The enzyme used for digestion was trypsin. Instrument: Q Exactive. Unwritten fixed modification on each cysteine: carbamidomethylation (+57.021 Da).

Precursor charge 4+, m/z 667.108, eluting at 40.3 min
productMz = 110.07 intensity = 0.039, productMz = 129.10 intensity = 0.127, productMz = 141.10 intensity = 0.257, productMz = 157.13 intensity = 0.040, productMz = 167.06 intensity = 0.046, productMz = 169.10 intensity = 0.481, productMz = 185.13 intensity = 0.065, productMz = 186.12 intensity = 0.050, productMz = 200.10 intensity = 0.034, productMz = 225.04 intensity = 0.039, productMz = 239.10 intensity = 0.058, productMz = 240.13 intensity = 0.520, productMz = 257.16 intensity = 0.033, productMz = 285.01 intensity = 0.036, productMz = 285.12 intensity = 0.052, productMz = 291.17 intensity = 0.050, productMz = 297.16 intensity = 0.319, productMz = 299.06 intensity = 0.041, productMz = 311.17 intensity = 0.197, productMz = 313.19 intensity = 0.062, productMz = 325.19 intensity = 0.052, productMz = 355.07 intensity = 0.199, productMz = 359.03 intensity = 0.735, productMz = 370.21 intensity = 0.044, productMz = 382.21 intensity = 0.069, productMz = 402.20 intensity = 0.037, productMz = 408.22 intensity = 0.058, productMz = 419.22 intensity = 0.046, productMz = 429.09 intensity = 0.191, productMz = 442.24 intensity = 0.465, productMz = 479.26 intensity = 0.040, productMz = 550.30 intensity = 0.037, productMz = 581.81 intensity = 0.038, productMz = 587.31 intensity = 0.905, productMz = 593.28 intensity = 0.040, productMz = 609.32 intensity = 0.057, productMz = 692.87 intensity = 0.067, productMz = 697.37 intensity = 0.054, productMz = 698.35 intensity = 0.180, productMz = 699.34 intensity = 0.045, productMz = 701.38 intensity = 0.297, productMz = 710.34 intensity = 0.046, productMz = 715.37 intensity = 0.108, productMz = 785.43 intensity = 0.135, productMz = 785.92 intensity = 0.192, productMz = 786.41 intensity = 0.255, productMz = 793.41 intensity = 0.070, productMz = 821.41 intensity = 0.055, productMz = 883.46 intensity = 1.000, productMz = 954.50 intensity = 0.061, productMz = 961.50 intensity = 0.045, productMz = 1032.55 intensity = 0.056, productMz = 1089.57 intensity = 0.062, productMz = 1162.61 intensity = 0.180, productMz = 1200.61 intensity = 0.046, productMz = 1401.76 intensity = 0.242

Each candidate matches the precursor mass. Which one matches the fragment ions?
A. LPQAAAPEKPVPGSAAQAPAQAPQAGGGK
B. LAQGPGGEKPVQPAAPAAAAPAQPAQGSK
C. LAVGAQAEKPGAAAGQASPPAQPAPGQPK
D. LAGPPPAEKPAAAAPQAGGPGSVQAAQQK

LAQGPGGEKPVQPAAPAAAAPAQPAQGSK, choice B. In terms of matched b and y ions, the counts are 0 for A, 17 for B, 1 for C and 1 for D.

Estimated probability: 0.99
Interpreted peaks:
129.10: y1-18
141.10: internal PA-28
157.13: a2
169.10: internal PA
185.13: b2
200.10: internal AQ
240.13: internal PAA
291.17: y3
297.16: internal QPA
311.17: internal AAPA
313.19: b3
325.19: internal PVQ
370.21: b4
382.21: internal PAAAA
402.20: y4-17
408.22: internal PAAPA
419.22: y4
442.24: y9^2
479.26: internal PAAPAA
581.81: b12^2
587.31: y6
692.87: b15-17^2
697.37: y7-18
698.35: y7-17
701.38: b15^2
710.34: b8
715.37: y7
785.43: b17^2
786.41: y8
821.41: b9-17
883.46: y9
954.50: y10
1162.61: b12
1401.76: b15